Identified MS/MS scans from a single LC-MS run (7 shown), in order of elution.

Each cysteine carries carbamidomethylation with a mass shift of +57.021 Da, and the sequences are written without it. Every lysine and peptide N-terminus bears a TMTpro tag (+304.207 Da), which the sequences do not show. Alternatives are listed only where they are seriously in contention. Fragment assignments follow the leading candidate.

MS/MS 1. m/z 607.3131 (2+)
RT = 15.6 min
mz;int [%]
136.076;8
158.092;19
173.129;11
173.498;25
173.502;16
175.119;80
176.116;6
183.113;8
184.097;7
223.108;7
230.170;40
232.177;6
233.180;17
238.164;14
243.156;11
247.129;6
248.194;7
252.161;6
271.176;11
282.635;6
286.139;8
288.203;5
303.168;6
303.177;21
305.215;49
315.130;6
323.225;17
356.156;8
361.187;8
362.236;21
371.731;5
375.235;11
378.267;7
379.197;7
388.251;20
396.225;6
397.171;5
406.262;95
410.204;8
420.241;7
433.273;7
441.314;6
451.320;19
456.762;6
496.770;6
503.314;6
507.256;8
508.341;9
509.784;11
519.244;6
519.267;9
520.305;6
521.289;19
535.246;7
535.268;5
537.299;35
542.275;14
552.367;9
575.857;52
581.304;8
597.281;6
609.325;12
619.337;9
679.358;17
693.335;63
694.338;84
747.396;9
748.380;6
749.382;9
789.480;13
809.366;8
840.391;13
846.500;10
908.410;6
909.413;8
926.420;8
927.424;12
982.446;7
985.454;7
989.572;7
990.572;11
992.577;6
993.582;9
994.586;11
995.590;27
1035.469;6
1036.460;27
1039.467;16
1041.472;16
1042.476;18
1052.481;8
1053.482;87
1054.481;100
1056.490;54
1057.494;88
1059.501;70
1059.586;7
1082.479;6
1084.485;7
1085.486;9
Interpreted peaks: 175.119: y1; 288.203: y2; 375.235: y3; 535.268: y4; 693.335: y6; 406.262: b1; 521.289: b2; 679.358: b4; 926.420: b6; 158.092: y1-NH3; 271.176: y2-NH3; 908.410: b6-H2O; 378.267: a1; 305.215: cleaved tag
Leading candidate: TDSACSLR
Match confidence: confident, 99%
Modified residues: only the fixed ones
Error: +1.9 ppm
Explained intensity: 22%
Bond coverage: 6 of 7

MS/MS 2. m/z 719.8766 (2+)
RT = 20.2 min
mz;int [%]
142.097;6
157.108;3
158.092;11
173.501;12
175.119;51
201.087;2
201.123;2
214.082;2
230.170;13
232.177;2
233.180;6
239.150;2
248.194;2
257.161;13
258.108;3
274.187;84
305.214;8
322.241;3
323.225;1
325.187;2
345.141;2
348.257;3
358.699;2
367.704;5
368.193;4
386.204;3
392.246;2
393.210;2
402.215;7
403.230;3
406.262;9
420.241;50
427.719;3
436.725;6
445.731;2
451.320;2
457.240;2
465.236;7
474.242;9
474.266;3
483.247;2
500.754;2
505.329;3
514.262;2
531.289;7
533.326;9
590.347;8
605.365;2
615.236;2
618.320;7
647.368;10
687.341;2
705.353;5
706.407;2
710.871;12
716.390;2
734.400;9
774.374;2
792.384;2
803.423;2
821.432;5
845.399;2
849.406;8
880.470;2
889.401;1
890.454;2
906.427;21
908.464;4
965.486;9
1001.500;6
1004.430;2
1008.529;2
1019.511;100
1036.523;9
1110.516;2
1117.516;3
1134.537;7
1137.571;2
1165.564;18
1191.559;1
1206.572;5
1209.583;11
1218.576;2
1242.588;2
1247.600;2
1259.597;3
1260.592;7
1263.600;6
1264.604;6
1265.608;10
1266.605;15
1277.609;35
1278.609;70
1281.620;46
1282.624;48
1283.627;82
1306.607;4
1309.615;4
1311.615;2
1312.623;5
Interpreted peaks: 175.119: y1; 274.187: y2; 403.230: y3; 474.266: y4; 531.289: y5; 618.320: y6; 705.353: y7; 792.384: y8; 849.406: y9; 906.427: y10; 1019.511: y11; 420.241: b1; 533.326: b2; 590.347: b3; 647.368: b4; 734.400: b5; 821.432: b6; 908.464: b7; 965.486: b8; 1036.523: b9; 1165.564: b10; 157.108: y1-H2O; 158.092: y1-NH3; 257.161: y2-NH3; 386.204: y3-NH3; 457.240: y4-NH3; 514.262: y5-NH3; 687.341: y7-H2O; 774.374: y8-H2O; 889.401: y10-NH3; 1001.500: y11-H2O; 716.390: b5-H2O; 803.423: b6-H2O; 890.454: b7-H2O; 392.246: a1; 505.329: a2; 706.407: a5; 880.470: a7; 1008.529: a9; 1137.571: a10; 710.871: p-H2O^2; 201.087: internal AE; 258.108: internal GAE; 345.141: internal SGAE; 305.214: cleaved tag
Leading candidate: DLGGSSSGAEVR
Match confidence: confident, 99%
Modified residues: only the fixed ones
Error: +0.2 ppm
Explained intensity: 51%
Bond coverage: 11 of 11

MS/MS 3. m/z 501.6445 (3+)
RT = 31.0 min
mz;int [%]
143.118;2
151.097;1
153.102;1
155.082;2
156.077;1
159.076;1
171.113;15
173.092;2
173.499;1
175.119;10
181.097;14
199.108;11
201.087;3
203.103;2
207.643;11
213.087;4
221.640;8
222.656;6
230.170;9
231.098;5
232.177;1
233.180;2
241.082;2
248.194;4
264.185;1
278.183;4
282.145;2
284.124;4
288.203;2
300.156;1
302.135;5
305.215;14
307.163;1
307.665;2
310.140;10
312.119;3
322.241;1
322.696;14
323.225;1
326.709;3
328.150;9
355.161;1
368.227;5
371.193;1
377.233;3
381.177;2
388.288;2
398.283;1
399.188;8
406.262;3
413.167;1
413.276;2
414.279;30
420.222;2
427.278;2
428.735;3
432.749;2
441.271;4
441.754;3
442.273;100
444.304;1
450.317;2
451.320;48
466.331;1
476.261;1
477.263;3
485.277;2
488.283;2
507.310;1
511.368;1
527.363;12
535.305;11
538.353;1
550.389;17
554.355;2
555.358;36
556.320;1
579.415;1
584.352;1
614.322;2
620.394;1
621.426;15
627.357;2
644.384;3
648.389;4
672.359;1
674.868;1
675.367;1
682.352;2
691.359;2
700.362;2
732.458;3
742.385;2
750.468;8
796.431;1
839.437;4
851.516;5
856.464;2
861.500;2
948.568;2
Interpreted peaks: 451.320: y1; 550.389: y2; 621.426: y3; 750.468: y4; 851.516: y5; 948.568: y6; 442.273: b1; 221.640: b1^2; 555.358: b2; 278.183: b2^2; 326.709: b3^2; 377.233: b4^2; 441.754: b5^2; 732.458: y4-H2O; 368.227: b4-H2O^2; 432.749: b5-H2O^2; 414.279: a1; 527.363: a2; 143.118: internal AV-CO; 171.113: internal AV; 173.092: internal EA-CO; 181.097: internal PT-H2O; 199.108: internal PT; 201.087: internal EA; 203.103: internal TE-CO; 213.087: internal TE-H2O; 231.098: internal TE; 282.145: internal EAV-H2O; 284.124: internal TEA-H2O; 300.156: internal EAV; 302.135: internal TEA; 310.140: internal PTE-H2O; 328.150: internal PTE; 399.188: internal PTEA; 305.215: cleaved tag
Leading candidate: HIPTEAVK
Match confidence: confident, 99%
Modified residues: only the fixed ones
Error: +0.2 ppm
Explained intensity: 71%
Bond coverage: 7 of 7
Protein: Ribokinase (Rbks, A6HA35)

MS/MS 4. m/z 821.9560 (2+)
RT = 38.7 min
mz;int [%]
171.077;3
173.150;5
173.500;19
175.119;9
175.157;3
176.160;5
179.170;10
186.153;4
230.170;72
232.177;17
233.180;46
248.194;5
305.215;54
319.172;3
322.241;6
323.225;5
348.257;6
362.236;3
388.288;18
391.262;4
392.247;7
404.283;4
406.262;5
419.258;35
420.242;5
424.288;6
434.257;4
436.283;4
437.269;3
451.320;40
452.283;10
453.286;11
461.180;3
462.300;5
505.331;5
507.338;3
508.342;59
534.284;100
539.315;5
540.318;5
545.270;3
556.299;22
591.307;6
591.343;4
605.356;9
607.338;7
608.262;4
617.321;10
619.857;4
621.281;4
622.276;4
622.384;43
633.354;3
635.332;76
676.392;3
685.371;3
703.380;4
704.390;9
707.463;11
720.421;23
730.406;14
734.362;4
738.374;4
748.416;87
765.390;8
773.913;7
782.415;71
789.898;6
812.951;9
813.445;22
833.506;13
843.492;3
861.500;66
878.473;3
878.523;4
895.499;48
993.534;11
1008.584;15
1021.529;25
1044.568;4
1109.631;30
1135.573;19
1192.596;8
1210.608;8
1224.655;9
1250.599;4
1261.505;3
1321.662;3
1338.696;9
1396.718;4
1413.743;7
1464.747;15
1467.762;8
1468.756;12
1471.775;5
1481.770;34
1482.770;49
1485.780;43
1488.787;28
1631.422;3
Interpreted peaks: 451.320: y1; 508.342: y2; 622.384: y3; 782.415: y4; 895.499: y5; 1008.584: y6; 1109.631: y7; 1224.655: y8; 419.258: b1; 534.284: b2; 635.332: b3; 748.416: b4; 861.500: b5; 1021.529: b6; 1135.573: b7; 1192.596: b8; 605.356: y3-NH3; 765.390: y4-NH3; 878.473: y5-NH3; 617.321: b3-H2O; 730.406: b4-H2O; 843.492: b5-H2O; 391.262: a1; 607.338: a3; 720.421: a4; 833.506: a5; 993.534: a6; 812.951: p-H2O^2; 813.445: p-NH3^2; 305.215: cleaved tag
Leading candidate: NDTLLCNGK
Match confidence: confident, 99%
Modified residues: only the fixed ones
Error: -1.9 ppm
Explained intensity: 58%
Bond coverage: 8 of 8

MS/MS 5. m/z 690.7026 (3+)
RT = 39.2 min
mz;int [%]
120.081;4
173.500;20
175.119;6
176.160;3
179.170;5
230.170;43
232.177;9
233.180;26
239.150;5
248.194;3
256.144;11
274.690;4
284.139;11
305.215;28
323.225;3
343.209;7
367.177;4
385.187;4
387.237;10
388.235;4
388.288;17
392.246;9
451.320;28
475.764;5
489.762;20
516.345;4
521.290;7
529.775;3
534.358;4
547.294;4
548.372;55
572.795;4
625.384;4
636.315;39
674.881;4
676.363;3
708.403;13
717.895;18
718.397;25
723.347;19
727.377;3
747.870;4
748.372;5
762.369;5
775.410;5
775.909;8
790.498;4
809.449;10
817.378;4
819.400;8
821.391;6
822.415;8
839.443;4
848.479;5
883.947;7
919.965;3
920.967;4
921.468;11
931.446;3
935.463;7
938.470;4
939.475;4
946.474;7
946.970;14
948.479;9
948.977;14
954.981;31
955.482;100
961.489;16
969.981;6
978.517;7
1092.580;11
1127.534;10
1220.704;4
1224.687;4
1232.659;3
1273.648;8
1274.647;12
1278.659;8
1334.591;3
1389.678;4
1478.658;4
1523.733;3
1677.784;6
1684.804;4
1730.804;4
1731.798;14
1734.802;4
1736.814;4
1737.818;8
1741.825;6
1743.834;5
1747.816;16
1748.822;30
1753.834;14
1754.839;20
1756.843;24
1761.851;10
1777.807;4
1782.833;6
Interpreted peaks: 451.320: y1; 548.372: y2; 274.690: y2^2; 708.403: y3; 809.449: y4; 1092.580: y6; 717.895: y9^2; 775.410: y10^2; 392.246: b1; 521.290: b2; 636.315: b3; 723.347: b4; 822.415: b5; 978.517: b6; 489.762: b6^2; 961.489: b6-NH3; 529.775: b7-NH3^2; 343.209: internal SVR; 367.177: internal PWT-H2O; 385.187: internal PWT; 305.215: cleaved tag; 718.397: y9^2 isotope; 775.909: y10^2 isotope
Leading candidate: SEDSVRPWTCPK
Match confidence: confident, 99%
Modified residues: only the fixed ones
Error: -0.1 ppm
Explained intensity: 32%
Bond coverage: 10 of 11

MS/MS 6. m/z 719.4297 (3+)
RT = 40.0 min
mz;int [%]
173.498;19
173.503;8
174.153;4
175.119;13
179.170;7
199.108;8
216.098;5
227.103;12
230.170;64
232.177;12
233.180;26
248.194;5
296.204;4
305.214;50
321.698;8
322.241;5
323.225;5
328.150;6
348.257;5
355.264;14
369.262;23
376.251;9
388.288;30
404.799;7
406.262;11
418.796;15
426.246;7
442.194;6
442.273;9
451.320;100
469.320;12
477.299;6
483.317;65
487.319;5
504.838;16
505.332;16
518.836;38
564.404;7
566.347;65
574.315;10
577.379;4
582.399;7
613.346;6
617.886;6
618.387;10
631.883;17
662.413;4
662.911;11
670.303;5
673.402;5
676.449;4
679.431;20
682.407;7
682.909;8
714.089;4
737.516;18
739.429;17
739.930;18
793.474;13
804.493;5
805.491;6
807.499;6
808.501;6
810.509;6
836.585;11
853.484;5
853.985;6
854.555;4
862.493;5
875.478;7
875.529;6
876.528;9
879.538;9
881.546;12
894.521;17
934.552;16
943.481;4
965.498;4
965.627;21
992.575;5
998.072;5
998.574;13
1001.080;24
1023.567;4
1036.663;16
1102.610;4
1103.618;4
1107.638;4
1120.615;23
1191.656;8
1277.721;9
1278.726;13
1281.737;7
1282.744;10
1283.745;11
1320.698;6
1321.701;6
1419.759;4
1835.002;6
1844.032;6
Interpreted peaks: 451.320: y1; 566.347: y2; 679.431: y3; 793.474: y4; 894.521: y5; 1023.567: y6; 1120.615: y7; 1191.656: y8; 1320.698: y9; 1419.759: y10; 737.516: b1; 369.262: b1^2; 836.585: b2; 418.796: b2^2; 965.627: b3; 483.317: b3^2; 1036.663: b4; 518.836: b4^2; 631.883: b6^2; 682.407: b7^2; 739.429: b8^2; 853.484: b10^2; 1102.610: y7-H2O; 673.402: b7-H2O^2; 199.108: internal PE-CO; 216.098: internal TN; 227.103: internal PE; 328.150: internal PET; 442.194: internal PETN; 670.303: internal PETNID; 305.214: cleaved tag; 682.909: b7^2 isotope; 739.930: b8^2 isotope; 853.985: b10^2 isotope; 1103.618: y7-H2O isotope; 1321.701: y9 isotope
Leading candidate: KVEAPETNIDK
Match confidence: confident, 99%
Modified residues: only the fixed ones
Error: +0.1 ppm
Explained intensity: 51%
Bond coverage: 10 of 10

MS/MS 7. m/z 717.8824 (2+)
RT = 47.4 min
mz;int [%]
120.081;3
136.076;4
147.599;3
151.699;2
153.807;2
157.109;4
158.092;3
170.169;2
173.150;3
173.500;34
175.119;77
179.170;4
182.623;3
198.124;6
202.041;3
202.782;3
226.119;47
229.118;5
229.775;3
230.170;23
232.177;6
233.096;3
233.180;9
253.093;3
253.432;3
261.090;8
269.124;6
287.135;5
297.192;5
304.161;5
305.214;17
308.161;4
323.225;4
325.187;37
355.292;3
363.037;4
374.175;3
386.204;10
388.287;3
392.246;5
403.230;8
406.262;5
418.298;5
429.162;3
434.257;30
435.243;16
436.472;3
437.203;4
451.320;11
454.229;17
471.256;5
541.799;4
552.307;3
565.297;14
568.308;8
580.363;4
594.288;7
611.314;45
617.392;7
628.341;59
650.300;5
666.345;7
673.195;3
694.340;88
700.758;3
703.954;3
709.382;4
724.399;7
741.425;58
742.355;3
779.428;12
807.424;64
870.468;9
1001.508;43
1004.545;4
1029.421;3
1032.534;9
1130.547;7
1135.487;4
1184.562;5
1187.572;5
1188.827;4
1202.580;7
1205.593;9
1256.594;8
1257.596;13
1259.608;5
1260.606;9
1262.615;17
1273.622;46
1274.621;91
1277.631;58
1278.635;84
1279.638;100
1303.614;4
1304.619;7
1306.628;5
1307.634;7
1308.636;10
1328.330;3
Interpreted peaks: 175.119: y1; 304.161: y2; 403.230: y3; 628.341: y5; 741.425: y6; 870.468: y7; 1001.508: y8; 434.257: b1; 565.297: b2; 694.340: b3; 807.424: b4; 1032.534: b6; 157.109: y1-H2O; 158.092: y1-NH3; 287.135: y2-NH3; 386.204: y3-NH3; 611.314: y5-NH3; 724.399: y6-NH3; 406.262: a1; 666.345: a3; 779.428: a4; 1004.545: a6; 325.187: internal PQV; 374.175: internal MEI; 454.229: internal PQVE; 305.214: cleaved tag
Leading candidate: EMEIPQVER
Match confidence: confident, 99%
Modified residues: only the fixed ones
Error: -0.5 ppm
Explained intensity: 44%
Bond coverage: 7 of 8
Protein: Major facilitator superfamily domain-containing protein 6 (Mfsd6, A6INV8)

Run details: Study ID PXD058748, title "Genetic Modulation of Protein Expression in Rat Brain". Taxonomy: Rattus norvegicus. Experimental condition: material: whole brain. Cleavage enzyme: trypsin. How were the spectra acquired? On Orbitrap Fusion, using HCD.